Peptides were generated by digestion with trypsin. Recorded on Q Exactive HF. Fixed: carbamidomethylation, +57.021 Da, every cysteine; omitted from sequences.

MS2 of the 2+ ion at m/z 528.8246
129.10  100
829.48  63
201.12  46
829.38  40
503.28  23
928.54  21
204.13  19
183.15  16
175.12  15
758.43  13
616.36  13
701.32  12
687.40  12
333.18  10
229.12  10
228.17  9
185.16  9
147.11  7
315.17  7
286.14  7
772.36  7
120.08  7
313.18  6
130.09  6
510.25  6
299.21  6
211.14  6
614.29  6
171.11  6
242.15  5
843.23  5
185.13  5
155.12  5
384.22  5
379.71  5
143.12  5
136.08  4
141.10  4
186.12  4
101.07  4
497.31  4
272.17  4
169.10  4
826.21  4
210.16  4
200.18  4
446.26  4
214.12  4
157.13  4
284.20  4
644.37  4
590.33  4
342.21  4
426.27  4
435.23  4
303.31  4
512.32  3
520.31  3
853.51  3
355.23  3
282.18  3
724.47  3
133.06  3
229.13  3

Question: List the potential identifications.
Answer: KVAAAIGLEGK
ID confidence: near certain
Other candidates: none

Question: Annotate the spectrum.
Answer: 129.10 = y1-H2O, 829.48 = y9, 503.28 = y5, 928.54 = y10, 204.13 = y2, 758.43 = y8, 616.36 = y6, 687.40 = y7, 333.18 = y3, 228.17 = b2, 147.11 = y1, 315.17 = y3-H2O, 313.18 = int. VAAA, 130.09 = y1-NH3, 299.21 = b3, 211.14 = b2-NH3, 242.15 = int. VAA, 186.12 = y2-H2O, 210.16 = b2-H2O, 200.18 = a2, 446.26 = y4, 214.12 = int. AAA, 284.20 = int. IGL, 520.31 = precursor-NH3++, 853.51 = b9, 355.23 = int. AIGL, 282.18 = b3-NH3, 724.47 = b8

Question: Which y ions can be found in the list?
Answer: y1, y2, y3, y4, y5, y6, y7, y8, y9 and y10.

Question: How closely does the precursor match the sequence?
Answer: Error +0.7 ppm vs. calculated m/z 528.8242.

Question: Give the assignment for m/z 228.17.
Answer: The peak at m/z 228.17 is assigned to b2, which represents the first 2 residues (KV), charge 1+.

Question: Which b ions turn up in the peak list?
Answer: b2, b3, b8 and b9.